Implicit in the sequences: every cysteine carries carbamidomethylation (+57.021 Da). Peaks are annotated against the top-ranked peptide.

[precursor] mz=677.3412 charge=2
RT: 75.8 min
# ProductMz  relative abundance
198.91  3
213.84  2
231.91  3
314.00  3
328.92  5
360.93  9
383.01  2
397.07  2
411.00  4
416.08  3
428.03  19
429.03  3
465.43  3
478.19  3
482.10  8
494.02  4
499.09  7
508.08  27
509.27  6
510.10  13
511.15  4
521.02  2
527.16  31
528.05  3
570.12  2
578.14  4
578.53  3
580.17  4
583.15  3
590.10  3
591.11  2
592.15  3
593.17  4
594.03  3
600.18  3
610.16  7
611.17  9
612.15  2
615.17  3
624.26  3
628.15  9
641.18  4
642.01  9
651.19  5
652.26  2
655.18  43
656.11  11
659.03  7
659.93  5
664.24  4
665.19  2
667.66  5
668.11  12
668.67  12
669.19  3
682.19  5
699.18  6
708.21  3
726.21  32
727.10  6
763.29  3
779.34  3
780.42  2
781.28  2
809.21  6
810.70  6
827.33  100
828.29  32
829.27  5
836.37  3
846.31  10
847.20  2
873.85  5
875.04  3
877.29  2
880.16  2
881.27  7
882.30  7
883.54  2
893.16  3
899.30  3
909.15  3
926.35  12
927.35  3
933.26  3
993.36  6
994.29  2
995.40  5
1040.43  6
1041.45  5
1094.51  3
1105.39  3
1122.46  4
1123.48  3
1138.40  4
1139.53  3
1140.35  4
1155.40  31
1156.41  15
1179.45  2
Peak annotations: 231.91 y2+; 314.00 b3+; 360.93 y3+; 411.00 b4-NH3+; 428.03 b4+; 429.03 b4+ isotope; 508.08 y4+; 510.10 b5-NH3+; 511.15 b5-NH3+ isotope; 527.16 b5+; 528.05 b5+ isotope; 610.16 b6-H2O+; 611.17 b6-NH3+; 612.15 b6-NH3+ isotope; 628.15 b6+; 655.18 y5+; 656.11 y5+ isotope; 668.11 parent-H2O++; 682.19 b7-NH3+; 699.18 b7+; 708.21 y6-H2O+; 726.21 y6+; 727.10 y6+ isotope; 827.33 y7+; 828.29 y7+ isotope; 846.31 b8+; 847.20 b8+ isotope; 926.35 y8+; 927.35 y8+ isotope; 993.36 b9+; 994.29 b9+ isotope; 1040.43 y9+; 1105.39 b10-NH3+; 1122.46 b10+; 1123.48 b10+ isotope; 1138.40 y10-NH3+; 1139.53 y10-NH3+ isotope; 1155.40 y10+; 1156.41 y10+ isotope; 1179.45 b11+
First choice: VVDNVTAFFEGR (confidence 99%)
Mods: none
Formula: C61H92N16O19
Error: -3.4 ppm
Share of listed intensity explained: 68%
Observed mass: 1352.668 Da

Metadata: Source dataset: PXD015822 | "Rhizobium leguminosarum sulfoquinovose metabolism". The specimen is from Rhizobium cf. leguminosarum. Protease for the digest: trypsin. The instrument in this experiment was LTQ Orbitrap Elite; ions were fragmented by CID. Fragments were measured at unit resolution, so match them within 0.5 m/z.